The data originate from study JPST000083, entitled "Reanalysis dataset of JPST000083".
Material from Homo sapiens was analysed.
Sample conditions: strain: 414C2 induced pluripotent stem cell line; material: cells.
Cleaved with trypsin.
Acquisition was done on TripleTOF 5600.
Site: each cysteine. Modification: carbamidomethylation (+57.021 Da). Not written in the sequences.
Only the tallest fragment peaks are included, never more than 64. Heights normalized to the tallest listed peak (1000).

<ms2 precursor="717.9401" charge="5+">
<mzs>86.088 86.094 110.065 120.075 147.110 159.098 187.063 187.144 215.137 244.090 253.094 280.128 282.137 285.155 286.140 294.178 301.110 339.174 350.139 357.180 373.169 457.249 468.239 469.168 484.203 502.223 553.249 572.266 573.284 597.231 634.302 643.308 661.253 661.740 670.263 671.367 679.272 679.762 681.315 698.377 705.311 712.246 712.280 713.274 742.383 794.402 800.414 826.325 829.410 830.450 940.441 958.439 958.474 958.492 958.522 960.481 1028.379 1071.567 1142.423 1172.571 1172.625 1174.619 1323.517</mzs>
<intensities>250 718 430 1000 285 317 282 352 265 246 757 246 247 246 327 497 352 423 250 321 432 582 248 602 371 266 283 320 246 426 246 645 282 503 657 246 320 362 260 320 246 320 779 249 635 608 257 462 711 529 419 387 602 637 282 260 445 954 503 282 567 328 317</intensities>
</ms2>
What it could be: {"HDSEQDNSDNNTIFVQGLGENVTIESVADYFK": "90%"}
Molecular formula: C153H229N41O59; Intensity explained: 32%; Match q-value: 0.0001; Protein: RNA-binding protein FUS (FUS, P35637); Residues: 275-306; Taxon: Homo sapiens
Identified fragments: y2 = 294.178 | y3 = 457.249 | y4 = 572.266 | y5 = 643.308 | y6 = 742.383 | y7 = 829.410 | y8 = 958.439 | y10 = 1172.571 | b2 = 253.094 | b4 = 469.168 | b5 = 597.231 | b6 = 712.246 | y8-H2O = 940.441 | int VQG = 285.155 | int VAD = 286.140 | int SVAD = 373.169 | imm L/I = 86.094